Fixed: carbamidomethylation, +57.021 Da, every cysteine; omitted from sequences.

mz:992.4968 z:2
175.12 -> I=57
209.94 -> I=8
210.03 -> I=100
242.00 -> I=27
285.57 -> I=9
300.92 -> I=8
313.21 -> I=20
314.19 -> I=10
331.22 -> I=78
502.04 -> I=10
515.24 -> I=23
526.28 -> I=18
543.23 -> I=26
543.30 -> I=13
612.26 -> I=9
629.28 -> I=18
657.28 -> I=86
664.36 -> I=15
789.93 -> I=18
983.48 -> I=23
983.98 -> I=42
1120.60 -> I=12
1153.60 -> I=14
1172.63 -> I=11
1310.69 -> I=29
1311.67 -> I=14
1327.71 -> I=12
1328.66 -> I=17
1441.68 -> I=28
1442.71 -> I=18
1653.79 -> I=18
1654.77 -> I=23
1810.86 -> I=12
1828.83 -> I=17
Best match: [-17.0265]-QFFHNPQAFEVIPDRR [probable]
Mods: cyclisation to pyroglutamate on the N-terminus
Elemental formula: C92H130N26O24
Calculated mass: 1982.9751 Da
Precursor error: +2.0 ppm
Matched intensity: 63%
Cleavages seen: 6 of 15
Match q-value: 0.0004
Observed mass: 1982.979 Da
Residues whose order the peaks leave open: Q1-F3, P6-I12, P13-D14
Assigned peaks:
657.28: b5
331.22: y2
175.12: y1
983.98: precursor-NH3++
1310.69: y11-NH3
1441.68: b12
543.23: b4
983.48: precursor-H2O++
515.24: a4
313.21: y2-H2O
1653.79: b14
526.28: y4-NH3
629.28: a5
789.93: y13++
664.36: y11++
543.30: y4
1327.71: y11
314.19: y2-NH3

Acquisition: The study covers Leishmania tarentolae and Trypanosoma cruzi cruzi. The proteins underwent trypsin digestion. What were the spectra measured on? Q Exactive.